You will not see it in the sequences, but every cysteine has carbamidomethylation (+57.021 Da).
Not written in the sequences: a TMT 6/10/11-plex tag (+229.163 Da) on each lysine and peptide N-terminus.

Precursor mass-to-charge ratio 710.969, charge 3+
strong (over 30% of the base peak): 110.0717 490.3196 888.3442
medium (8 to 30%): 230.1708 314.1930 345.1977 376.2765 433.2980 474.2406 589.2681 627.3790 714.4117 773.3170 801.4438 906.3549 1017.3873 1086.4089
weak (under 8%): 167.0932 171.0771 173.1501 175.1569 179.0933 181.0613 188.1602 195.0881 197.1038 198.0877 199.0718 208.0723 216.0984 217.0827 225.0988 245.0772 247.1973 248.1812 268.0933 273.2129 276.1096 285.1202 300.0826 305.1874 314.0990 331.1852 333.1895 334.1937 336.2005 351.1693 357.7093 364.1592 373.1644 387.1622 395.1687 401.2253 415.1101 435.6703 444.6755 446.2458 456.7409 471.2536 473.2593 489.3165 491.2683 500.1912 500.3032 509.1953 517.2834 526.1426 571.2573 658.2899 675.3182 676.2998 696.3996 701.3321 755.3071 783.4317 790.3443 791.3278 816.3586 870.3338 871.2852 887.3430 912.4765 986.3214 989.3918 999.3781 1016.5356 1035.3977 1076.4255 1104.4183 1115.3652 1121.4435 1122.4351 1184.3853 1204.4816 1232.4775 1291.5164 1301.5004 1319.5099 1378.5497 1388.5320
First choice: DEDS(ph)DDESQSSHGGK
How sure: very high, 99%
Next best: none found
Mods: phosphorylation on S4
Molecular formula: C75[13C]8H130N21[15N]2O40P
Theoretical neutral mass: 2129.8792 Da
Intensity explained: 75%
Ions assigned: immonium H at 110.0717 | internal HG-CO at 167.0932 | internal HG at 195.0881 | internal SH-CO at 197.1038 | internal SQ-H2O at 198.0877 | internal ES-H2O at 199.0718 | internal SQ at 216.0984 | internal ES at 217.0827 | internal SH at 225.0988 | intact tag at 230.1708 | internal ED at 245.0772 | y4++ at 314.1930 | b1 at 345.1977 | y5++ at 357.7093 | y1 at 376.2765 | y6++ at 401.2253 | y2 at 433.2980 | a2 at 446.2458 | y7-NH3++ at 456.7409 | b2 at 474.2406 | y3 at 490.3196 | b3-H2O at 571.2573 | b3 at 589.2681 | y4 at 627.3790 | b4-H3PO4 at 658.2899 | y5-H2O at 696.3996 | y5 at 714.4117 | b5-H3PO4 at 773.3170 | y6-H2O at 783.4317 | y6 at 801.4438 | b6-H3PO4 at 888.3442 | y7-NH3 at 912.4765 | b6 at 986.3214 | y8 at 1016.5356 | b7-H3PO4 at 1017.3873 | b8-H3PO4 at 1104.4183 | b7 at 1115.3652 | b8-H2O at 1184.3853 | b9-H3PO4 at 1232.4775 | b10-H3PO4 at 1319.5099

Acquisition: Biological source: Mus musculus. Sample details: strain: C57BL/6J; material: pancreatic islets.